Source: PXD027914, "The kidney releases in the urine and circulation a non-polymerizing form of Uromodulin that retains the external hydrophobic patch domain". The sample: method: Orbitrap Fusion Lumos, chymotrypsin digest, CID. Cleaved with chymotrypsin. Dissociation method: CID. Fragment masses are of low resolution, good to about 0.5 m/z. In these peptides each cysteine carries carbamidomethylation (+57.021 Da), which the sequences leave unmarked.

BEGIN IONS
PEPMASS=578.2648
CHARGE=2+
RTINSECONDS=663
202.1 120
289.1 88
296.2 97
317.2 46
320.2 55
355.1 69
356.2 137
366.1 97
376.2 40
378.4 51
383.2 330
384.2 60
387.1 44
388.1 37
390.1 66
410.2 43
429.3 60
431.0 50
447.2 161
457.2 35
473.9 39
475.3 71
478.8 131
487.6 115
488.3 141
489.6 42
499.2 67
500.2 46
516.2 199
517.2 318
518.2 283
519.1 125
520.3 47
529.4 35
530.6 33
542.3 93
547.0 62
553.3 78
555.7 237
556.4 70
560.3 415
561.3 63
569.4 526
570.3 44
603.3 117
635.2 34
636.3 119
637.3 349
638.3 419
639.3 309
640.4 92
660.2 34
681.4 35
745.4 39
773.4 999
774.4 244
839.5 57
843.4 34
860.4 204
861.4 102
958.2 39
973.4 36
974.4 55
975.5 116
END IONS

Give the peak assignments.
296.2 = y2; 383.2 = y3; 553.3 = y5; 681.4 = y6; 839.5 = y8; 317.2 = b2; 475.3 = b4; 603.3 = b5; 660.2 = b6; 773.4 = b7; 860.4 = b8; 974.4 = b9; 366.1 = y3-NH3; 457.2 = b4-H2O; 843.4 = b8-NH3; 289.1 = a2; 447.2 = a4; 745.4 = a7; 569.4 = prec-H2O++; 384.2 = y3 isotope; 774.4 = b7 isotope; 861.4 = b8 isotope

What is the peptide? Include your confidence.
CRASQGISNY [99%]

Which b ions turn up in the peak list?
b2, b4, b5, b6, b7, b8 and b9.

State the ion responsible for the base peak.
Ion: b7. m/z: 773.4. Corresponds to the first 7 residues (CRASQGI), charge 1+.

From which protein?
Immunoglobulin kappa variable 1-16 (IGKV1-16, P04430), residues 45 to 54; the same sequence is also encoded elsewhere (other genes: 1).

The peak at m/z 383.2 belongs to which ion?
m/z 383.2 is due to y3, that is, the last 3 residues (SNY), charge 1+.